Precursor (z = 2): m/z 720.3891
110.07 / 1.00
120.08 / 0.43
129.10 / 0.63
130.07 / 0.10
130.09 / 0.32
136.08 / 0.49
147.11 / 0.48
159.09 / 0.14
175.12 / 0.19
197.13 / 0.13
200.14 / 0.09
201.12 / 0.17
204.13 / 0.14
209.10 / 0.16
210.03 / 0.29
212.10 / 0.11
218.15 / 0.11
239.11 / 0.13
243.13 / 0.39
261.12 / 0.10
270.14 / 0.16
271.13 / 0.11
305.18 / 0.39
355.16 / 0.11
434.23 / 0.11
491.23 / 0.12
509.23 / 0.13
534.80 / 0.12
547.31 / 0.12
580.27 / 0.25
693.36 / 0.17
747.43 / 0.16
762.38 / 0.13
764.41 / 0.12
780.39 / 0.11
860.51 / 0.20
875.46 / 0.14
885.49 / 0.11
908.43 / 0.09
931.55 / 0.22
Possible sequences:
- [Acetyl]-DLTHAISILESAK (0.99)
Modifications: acetylation on the N-terminus
Theoretical neutral mass: 1438.7668 Da
Precursor error: -2.2 ppm
Share of listed intensity explained: 69%
Measured neutral mass: 1438.764 Da
Annotated peaks:
110.07 / 1.00 = immonium H
120.08 / 0.43 = ?
129.10 / 0.63 = y1-H2O+
130.07 / 0.10 = ?
130.09 / 0.32 = y1-NH3+
136.08 / 0.49 = ?
147.11 / 0.48 = y1+
159.09 / 0.14 = ?
175.12 / 0.19 = ?
197.13 / 0.13 = ?
200.14 / 0.09 = y2-H2O+
201.12 / 0.17 = y2-NH3+
204.13 / 0.14 = ?
209.10 / 0.16 = internal HA
210.03 / 0.29 = ?
212.10 / 0.11 = ?
218.15 / 0.11 = y2+
239.11 / 0.13 = internal TH
243.13 / 0.39 = a2+
261.12 / 0.10 = ?
270.14 / 0.16 = ?
271.13 / 0.11 = b2+
305.18 / 0.39 = y3+
355.16 / 0.11 = ?
434.23 / 0.11 = y4+
491.23 / 0.12 = b4-H2O+
509.23 / 0.13 = b4+
534.80 / 0.12 = y10++
547.31 / 0.12 = y5+
580.27 / 0.25 = b5+
693.36 / 0.17 = b6+
747.43 / 0.16 = y7+
762.38 / 0.13 = b7-H2O+
764.41 / 0.12 = ?
780.39 / 0.11 = b7+
860.51 / 0.20 = y8+
875.46 / 0.14 = b8-H2O+
885.49 / 0.11 = ?
908.43 / 0.09 = ?
931.55 / 0.22 = y9+

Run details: Sample source (organism): Homo sapiens. Sample details: material: ejaculated spermatozoa. Proteins were cut into peptides with trypsin. Fragmentation used: HCD.